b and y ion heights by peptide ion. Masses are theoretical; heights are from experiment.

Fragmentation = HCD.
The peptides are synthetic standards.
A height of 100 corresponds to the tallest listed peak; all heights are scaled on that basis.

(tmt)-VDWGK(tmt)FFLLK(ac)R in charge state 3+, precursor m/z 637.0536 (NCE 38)
175.119 ... 68.0 = y_1
329.239 ... 24.0 = b_1
345.224 ... 7.0 = y_2
444.266 ... 100.0 = b_2
458.309 ... 7.0 = y_3
522.816 ... 26.0 = b_5 2+
571.393 ... 10.0 = y_4
596.350 ... 30.0 = b_6 2+
611.897 ... 5.0 = y_7 2+
630.345 ... 7.0 = b_3
640.408 ... 17.0 = y_8 2+
669.884 ... 55.0 = b_7 2+
687.366 ... 4.0 = b_4
718.461 ... 11.0 = y_5
726.426 ... 58.0 = b_8 2+
733.448 ... 99.0 = y_9 2+
782.968 ... 33.0 = b_9 2+
790.961 ... 39.0 = y_10 2+
865.529 ... 10.0 = y_6
868.021 ... 26.0 = b_10 2+
1279.809 ... 2.0 = y_8

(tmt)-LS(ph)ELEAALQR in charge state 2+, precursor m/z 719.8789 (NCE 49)
175.119 ... 100.0 = y_1
303.178 ... 16.0 = y_2
343.254 ... 37.0 = b_1
416.262 ... 8.0 = y_3
487.299 ... 11.0 = y_4
558.336 ... 39.0 = y_5
639.295 ... 4.0 = b_3
687.378 ... 7.0 = y_6
752.379 ... 4.0 = b_4
800.462 ... 15.0 = y_7
881.422 ... 4.0 = b_5
929.505 ... 4.0 = y_8
952.459 ... 2.0 = b_6

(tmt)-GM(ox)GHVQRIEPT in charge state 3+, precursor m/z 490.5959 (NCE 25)
120.066 ... 4.8 = y_1
217.118 ... 54.8 = y_2
314.657 ... 33.9 = b_4 2+
364.192 ... 9.7 = b_5 2+
421.740 ... 3.2 = y_7 2+
428.221 ... 3.2 = b_6 2+
490.270 ... 83.9 = y_8 2+
506.271 ... 3.2 = b_7 2+
562.813 ... 11.3 = b_8 2+
615.346 ... 4.8 = y_5
627.335 ... 100.0 = b_9 2+
743.405 ... 19.4 = y_6
842.473 ... 14.5 = y_7

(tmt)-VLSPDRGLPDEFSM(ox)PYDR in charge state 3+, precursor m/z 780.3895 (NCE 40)
175.119 ... 100.0 = y_1
290.146 ... 5.0 = y_2
329.239 ... 54.0 = b_1
442.323 ... 35.0 = b_2
449.271 ... 14.0 = b_6 2+
453.209 ... 2.0 = y_3
477.782 ... 6.0 = b_7 2+
529.355 ... 48.0 = b_3
534.324 ... 7.0 = b_8 2+
550.262 ... 27.0 = y_4
582.851 ... 2.0 = b_9 2+
640.364 ... 54.0 = b_10 2+
704.885 ... 23.0 = b_11 2+
741.434 ... 34.0 = b_5
778.420 ... 9.0 = b_12 2+
784.329 ... 2.0 = y_6
821.936 ... 17.0 = b_13 2+
895.453 ... 1.0 = b_14 2+
1279.721 ... 2.0 = b_10

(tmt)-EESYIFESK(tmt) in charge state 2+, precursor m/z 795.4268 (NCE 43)
359.213 ... 75.0 = b_1
376.276 ... 39.0 = y_1
463.308 ... 60.0 = y_2
488.255 ... 79.0 = b_2
575.287 ... 100.0 = b_3
592.350 ... 23.0 = y_3
738.351 ... 80.0 = b_4
739.419 ... 27.0 = y_4
851.435 ... 36.0 = b_5
998.503 ... 9.0 = b_6
1015.566 ... 3.0 = y_6
1102.598 ... 3.0 = y_7
1127.546 ... 6.0 = b_7
1214.578 ... 1.0 = b_8
1231.641 ... 3.0 = y_8

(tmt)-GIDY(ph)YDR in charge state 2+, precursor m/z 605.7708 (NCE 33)
175.119 ... 100.0 = y_1
287.192 ... 11.0 = b_1
290.146 ... 5.0 = y_2
400.276 ... 12.0 = b_2
453.209 ... 3.0 = y_3
515.303 ... 65.0 = b_3
696.239 ... 38.0 = y_4
758.332 ... 25.0 = b_4
811.266 ... 5.0 = y_5
921.396 ... 13.0 = b_5
924.350 ... 3.0 = y_6
1036.423 ... 58.0 = b_6

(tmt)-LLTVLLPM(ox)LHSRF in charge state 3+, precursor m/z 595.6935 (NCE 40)
273.643 ... 4.0 = y_4 2+
322.187 ... 3.0 = y_2
330.185 ... 3.0 = y_5 2+
343.254 ... 14.0 = b_1
403.703 ... 3.0 = y_6 2+
409.219 ... 11.0 = y_3
452.229 ... 12.0 = y_7 2+
456.338 ... 20.0 = b_2
546.278 ... 18.0 = y_4
557.386 ... 74.0 = b_3
656.454 ... 100.0 = b_4
659.362 ... 23.0 = y_5
769.539 ... 59.0 = b_5
806.398 ... 4.0 = y_6
882.623 ... 8.0 = b_6
903.451 ... 18.0 = y_7
1016.535 ... 1.0 = y_8

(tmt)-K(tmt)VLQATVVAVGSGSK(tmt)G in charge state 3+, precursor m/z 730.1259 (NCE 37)
294.218 ... 6.0 = b_1 2+
343.752 ... 7.0 = b_2 2+
400.294 ... 15.0 = b_3 2+
433.297 ... 11.0 = y_2
464.323 ... 51.0 = b_4 2+
499.842 ... 52.0 = b_5 2+
520.329 ... 9.0 = y_3
550.366 ... 100.0 = b_6 2+
577.351 ... 18.0 = y_4
587.428 ... 15.0 = b_1
599.900 ... 55.0 = b_7 2+
649.434 ... 33.0 = b_8 2+
664.383 ... 14.0 = y_5
684.953 ... 14.0 = b_9 2+
686.497 ... 5.0 = b_2
721.404 ... 57.0 = y_6
799.581 ... 6.0 = b_3
820.473 ... 19.0 = y_7
891.510 ... 21.0 = y_8
927.639 ... 5.0 = b_4
990.578 ... 10.0 = y_9
998.676 ... 4.0 = b_5
1089.646 ... 3.0 = y_10
1099.724 ... 6.0 = b_6
1190.694 ... 3.0 = y_11

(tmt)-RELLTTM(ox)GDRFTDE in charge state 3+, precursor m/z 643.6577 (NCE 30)
148.060 ... 50.0 = y_1
258.161 ... 50.0 = b_2 2+
263.087 ... 75.0 = y_2
314.703 ... 25.0 = b_3 2+
371.245 ... 75.0 = b_4 2+
421.768 ... 50.0 = b_5 2+
472.292 ... 50.0 = b_6 2+
545.810 ... 25.0 = b_7 2+
631.834 ... 100.0 = b_9 2+
667.305 ... 75.0 = y_5
839.353 ... 50.0 = y_7